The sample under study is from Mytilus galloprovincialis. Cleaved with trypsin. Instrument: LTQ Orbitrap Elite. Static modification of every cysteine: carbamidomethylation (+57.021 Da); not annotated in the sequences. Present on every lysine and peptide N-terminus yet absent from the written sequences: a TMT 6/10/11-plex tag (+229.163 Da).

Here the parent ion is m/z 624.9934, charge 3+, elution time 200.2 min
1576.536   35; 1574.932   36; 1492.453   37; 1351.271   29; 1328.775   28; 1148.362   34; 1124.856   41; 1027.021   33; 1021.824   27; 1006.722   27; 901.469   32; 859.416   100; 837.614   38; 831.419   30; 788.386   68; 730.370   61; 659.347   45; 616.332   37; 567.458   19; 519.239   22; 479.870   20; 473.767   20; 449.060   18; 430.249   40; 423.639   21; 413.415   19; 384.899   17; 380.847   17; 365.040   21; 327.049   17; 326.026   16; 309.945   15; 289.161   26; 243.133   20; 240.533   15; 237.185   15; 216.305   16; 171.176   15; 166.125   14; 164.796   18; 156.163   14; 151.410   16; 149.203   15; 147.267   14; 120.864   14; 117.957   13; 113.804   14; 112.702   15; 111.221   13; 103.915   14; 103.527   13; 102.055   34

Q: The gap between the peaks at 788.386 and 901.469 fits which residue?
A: Between the peaks lies a gap of 113.083, matching leucine or isoleucine (L/I), for which the residue mass is 113.084.

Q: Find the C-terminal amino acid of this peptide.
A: The residue is arginine (R).

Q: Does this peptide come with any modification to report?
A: None.

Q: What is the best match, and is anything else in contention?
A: EAWNELLEQIENR
Confidence in the match: confident
Other possibilities: none found

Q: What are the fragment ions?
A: 102.055 = Imm-E; 289.161 = y2; 430.249 = b2; 616.332 = b3; 659.347 = y5; 730.370 = b4; 788.386 = y6; 831.419 = a5; 859.416 = b5; 901.469 = y7

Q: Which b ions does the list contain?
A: b2, b3, b4 and b5.